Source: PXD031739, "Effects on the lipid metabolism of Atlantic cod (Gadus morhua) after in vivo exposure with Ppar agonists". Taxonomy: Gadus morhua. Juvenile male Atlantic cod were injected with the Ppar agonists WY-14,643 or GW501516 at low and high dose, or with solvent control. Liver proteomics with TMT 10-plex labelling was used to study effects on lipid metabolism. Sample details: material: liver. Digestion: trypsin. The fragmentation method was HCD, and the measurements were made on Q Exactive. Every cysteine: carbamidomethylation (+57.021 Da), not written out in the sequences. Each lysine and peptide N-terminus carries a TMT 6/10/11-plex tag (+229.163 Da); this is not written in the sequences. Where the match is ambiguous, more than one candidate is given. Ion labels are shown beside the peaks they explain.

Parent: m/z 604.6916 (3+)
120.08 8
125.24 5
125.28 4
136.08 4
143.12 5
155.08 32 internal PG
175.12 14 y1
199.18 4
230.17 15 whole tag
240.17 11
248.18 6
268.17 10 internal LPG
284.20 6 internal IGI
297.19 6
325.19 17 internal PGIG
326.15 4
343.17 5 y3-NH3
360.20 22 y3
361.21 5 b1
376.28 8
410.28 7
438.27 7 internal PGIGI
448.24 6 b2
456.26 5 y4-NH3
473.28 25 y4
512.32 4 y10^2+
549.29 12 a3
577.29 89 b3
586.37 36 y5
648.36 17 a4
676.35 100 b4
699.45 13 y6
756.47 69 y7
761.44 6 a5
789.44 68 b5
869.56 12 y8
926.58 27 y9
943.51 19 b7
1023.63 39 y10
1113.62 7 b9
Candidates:
#1 MSEVLPGIGIILGQR [0.99]
Modified residues: only the fixed ones | Calculated monoisotopic mass: 1811.0542 Da | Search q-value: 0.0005 | Protein match: Uncharacterized LOC115546977 (LOC115546983, A0A8C4ZID3) | Taxon: Gadus morhua | Order not fixed by the main ion series: G13-Q14